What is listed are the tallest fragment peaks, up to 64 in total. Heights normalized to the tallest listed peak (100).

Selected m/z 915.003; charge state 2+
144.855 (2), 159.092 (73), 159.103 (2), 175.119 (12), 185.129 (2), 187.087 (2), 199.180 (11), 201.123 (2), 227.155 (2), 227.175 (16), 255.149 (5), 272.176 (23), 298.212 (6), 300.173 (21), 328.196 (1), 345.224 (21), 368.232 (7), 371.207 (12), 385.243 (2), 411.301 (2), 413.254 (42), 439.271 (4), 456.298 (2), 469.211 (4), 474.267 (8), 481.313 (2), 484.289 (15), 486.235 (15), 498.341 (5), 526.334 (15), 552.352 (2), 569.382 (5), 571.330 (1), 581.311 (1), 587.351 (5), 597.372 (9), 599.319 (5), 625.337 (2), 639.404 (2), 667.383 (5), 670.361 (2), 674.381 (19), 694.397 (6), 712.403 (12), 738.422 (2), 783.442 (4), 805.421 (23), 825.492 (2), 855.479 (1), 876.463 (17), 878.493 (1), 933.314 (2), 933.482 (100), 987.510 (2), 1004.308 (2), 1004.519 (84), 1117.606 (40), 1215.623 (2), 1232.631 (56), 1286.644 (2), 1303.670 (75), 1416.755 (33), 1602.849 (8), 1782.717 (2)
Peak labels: 933.482 (y9), 1004.519 (y10), 1303.670 (y13), 159.092 (imm W), 1232.631 (y12), 413.254 (b3), 1117.606 (y11), 1416.755 (y14), 805.421 (y7), 272.176 (int(LW-CO)), 300.173 (int(LW)), 345.224 (y3), 674.381 (y6), 876.463 (y8), 227.175 (b2), 486.235 (int(WLAD)), 484.289 (int(LWLA)), 526.334 (b4), 175.119 (y1), 371.207 (int(WLA)), 712.403 (b6), 199.180 (a2), 597.372 (b5), 474.267 (y4), 1602.849 (y15), 694.397 (b6-H2O), 498.341 (a4), 587.351 (y5), 569.382 (a5), 825.492 (b7), 185.129 (int(LA)), 1286.644 (y13-NH3), 201.123 (int(SL)), 328.196 (y3-NH3)
What it could be: {"LLWLADLAGAMSLEGLR": "70%", "LLWLADIAGAMSLEGLR": "25%"}
These differ only by I and L, which have the same mass.
Neutral mass: 1827.991 Da

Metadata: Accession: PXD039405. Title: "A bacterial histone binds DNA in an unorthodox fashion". Experimental condition: organism: Bdellovibrio bacteriovorus; material: cells; extract: whole cell extract; method: Q Exactive, HCD, 120 min gradient. The enzyme used for digestion was trypsin. The technique used to fragment the peptides was HCD.